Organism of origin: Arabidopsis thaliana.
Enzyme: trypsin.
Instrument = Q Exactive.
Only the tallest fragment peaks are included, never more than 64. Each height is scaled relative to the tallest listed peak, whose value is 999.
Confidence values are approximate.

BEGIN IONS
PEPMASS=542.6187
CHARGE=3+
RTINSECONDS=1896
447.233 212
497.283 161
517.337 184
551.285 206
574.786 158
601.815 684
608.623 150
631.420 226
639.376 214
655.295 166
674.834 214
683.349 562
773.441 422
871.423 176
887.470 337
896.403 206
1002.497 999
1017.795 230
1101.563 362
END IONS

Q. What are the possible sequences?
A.
* IFYTVDNPTKNWK (99%)

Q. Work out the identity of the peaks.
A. y3+ 447.233, y9++ 551.285, y10++ 601.815, y11-NH3++ 674.834, y11++ 683.349, y7+ 887.470, y8+ 1002.497, y9+ 1101.563